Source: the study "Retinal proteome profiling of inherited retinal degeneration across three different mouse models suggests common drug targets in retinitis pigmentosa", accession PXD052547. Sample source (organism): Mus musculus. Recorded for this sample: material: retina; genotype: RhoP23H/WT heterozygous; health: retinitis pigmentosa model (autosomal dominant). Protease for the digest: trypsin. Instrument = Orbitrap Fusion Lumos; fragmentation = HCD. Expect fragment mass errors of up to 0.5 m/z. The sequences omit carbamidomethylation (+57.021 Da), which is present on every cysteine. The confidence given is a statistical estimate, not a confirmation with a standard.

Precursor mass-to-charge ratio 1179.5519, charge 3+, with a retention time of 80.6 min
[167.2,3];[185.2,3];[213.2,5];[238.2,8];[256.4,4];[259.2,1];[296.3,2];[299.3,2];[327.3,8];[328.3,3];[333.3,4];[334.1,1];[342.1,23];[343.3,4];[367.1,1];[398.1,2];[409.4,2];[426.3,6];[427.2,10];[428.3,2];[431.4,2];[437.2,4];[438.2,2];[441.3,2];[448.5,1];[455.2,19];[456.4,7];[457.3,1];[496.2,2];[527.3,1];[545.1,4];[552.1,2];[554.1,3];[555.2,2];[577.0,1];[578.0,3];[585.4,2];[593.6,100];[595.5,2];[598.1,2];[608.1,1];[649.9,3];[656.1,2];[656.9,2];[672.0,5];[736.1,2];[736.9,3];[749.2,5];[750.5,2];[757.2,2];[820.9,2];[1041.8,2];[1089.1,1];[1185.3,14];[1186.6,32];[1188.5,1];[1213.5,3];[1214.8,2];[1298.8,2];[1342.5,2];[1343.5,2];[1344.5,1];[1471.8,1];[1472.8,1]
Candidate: LGLGIDEDEVTAEEPSAAVPDEIPPLEGDEDASR[Deamidated], less likely; alternatively LGLGIDEDEVTAEEPSAAVPDEIPPLEGDEDASR picked at isotope +1, less likely
Either deamidation, or the instrument picked a heavier isotope.
Fragment annotation for the leading candidate:
  426.3 a5+
  545.1 y10++
  593.6 y11++
  750.5 y7+
  1186.6 y11+
  1213.5 b12+